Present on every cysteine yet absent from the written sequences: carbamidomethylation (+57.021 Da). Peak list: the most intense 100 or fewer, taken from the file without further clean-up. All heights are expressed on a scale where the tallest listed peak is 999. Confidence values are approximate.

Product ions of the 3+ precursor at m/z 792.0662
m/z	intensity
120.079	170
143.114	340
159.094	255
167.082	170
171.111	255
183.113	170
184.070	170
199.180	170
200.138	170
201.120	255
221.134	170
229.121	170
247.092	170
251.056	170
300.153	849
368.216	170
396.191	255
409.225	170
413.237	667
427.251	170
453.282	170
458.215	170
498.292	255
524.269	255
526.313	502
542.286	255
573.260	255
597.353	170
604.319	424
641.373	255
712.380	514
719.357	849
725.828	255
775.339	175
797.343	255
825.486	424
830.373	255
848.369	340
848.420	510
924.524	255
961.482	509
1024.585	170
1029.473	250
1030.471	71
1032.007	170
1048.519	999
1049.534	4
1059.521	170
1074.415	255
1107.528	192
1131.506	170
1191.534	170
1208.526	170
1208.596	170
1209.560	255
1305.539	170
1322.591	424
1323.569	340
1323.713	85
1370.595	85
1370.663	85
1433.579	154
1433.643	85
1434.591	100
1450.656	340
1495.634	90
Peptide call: AVELLADIVQNCSLEDSQIEK
Confidence: 0.99
Theoretical neutral mass: 2373.1734 Da
Error: +1.4 ppm
Intensity explained: 51%
Bonds covered: 14 of 20
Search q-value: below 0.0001
Source protein: Cytochrome b-c1 complex subunit 1, mitochondrial (UQCRC1, A0A4X1T0P2)
Protein's organism: Sus scrofa
Precursor neutral mass: 2373.177 Da
Residues the ladder does not order: A1-V2, L14-E15, S17-K21
What each peak is: 171.111 is b_2; 183.113 is internal-SL-H2O; 201.120 is internal-SL; 300.153 is b_3; 413.237 is b_4; 427.251 is internal-ELLA; 526.313 is b_5; 597.353 is b_6; 604.319 is y_5; 712.380 is b_7; 719.357 is y_6; 725.828 is y_12(2+); 825.486 is b_8; 830.373 is y_7-H2O; 924.524 is b_9; 961.482 is y_8; 1048.519 is y_9; 1191.534 is y_10-NH3; 1208.526 is y_10; 1305.539 is y_11-NH3; 1322.591 is y_11; 1433.643 is y_12-NH3; 1450.656 is y_12

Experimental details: The sample was obtained from Sus scrofa domesticus. Conditions of this sample: material: spermatozoa. Protein cleavage by trypsin. The peptides were measured on TripleTOF 5600.